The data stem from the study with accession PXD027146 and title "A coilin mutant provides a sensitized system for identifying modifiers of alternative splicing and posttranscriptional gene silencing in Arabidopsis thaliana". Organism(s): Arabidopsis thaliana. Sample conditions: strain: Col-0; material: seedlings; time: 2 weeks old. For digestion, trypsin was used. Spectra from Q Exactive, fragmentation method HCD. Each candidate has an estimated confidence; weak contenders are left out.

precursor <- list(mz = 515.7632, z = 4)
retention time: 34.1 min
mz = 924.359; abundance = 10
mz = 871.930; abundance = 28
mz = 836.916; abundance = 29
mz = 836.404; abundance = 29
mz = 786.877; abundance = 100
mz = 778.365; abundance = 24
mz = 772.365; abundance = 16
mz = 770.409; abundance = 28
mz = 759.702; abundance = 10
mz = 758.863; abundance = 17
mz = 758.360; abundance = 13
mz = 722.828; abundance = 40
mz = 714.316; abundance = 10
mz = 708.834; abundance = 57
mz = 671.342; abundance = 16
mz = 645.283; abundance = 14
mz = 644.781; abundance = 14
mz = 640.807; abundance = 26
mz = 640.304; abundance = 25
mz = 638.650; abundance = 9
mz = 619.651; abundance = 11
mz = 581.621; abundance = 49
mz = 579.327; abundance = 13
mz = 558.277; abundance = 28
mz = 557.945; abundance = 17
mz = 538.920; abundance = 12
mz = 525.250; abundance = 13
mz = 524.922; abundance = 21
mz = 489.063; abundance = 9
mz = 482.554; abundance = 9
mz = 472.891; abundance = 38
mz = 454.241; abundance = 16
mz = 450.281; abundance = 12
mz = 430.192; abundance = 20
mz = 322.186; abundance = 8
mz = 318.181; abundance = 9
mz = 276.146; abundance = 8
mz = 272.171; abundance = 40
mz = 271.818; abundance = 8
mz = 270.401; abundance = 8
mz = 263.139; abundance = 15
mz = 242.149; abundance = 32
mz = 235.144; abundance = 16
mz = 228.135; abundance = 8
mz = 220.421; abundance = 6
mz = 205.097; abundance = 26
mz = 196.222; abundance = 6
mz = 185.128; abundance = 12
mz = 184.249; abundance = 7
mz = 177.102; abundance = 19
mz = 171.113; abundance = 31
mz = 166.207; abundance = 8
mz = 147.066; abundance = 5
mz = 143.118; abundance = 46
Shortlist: {"FGLAVGVHNEEGRDEFRK": "confident"}
Modified residues: none
Error: +0.1 ppm
Explained intensity: 61%
Observed mass: 2059.024 Da
Residues the ladder does not order: F1-G2, N9-E11, G12-D14, F16-R17
Matched peaks: internal GL-28 143.118; internal GL 171.113; a2 177.102; internal LA 185.128; b2 205.097; internal AVG 228.135; internal GLA 242.149; b3 318.181; y3 450.281; y7(2+) 454.241; y11(3+) 472.891; y13(3+) 524.922; y14(3+) 557.945; y14(3+) iso1 558.277; y4 579.327; y15(3+) 581.621; b17(3+) 638.650; y10(2+) 640.304; y10(2+) iso1 640.807; y11(2+) 708.834; y12(2+) 758.360; y12(2+) iso1 758.863; y13-17(2+) 778.365; y13(2+) 786.877; y15(2+) 871.930